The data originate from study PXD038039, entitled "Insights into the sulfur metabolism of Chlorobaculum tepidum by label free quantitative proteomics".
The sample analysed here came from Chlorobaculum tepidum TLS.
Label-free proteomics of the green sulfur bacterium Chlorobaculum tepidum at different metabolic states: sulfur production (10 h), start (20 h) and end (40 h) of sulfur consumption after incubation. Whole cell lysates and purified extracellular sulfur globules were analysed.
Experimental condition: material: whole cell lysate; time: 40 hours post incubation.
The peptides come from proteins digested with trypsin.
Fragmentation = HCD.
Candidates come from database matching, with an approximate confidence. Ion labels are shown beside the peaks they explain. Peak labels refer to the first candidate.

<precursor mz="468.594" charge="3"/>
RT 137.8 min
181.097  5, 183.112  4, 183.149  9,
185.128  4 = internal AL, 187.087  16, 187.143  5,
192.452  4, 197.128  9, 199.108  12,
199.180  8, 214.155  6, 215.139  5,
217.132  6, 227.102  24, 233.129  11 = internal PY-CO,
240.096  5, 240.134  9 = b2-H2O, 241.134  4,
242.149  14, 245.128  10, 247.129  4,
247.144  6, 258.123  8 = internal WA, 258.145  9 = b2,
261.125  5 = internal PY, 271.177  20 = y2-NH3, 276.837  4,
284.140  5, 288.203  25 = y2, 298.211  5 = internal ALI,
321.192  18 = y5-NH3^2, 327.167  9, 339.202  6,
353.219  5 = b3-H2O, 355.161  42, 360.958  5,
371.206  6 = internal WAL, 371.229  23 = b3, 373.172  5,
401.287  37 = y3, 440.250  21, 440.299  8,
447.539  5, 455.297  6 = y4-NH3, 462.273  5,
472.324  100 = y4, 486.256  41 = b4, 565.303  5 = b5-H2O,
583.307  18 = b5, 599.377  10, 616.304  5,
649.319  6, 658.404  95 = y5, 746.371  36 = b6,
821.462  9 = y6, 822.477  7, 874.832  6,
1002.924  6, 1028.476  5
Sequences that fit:
1) KELDPYWALIR 99%
Explained intensity: 61%; Bond coverage: 8 of 10; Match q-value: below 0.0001; Observed mass: 1402.760 Da; Residues whose order the peaks leave open: K1-E2, I10-R11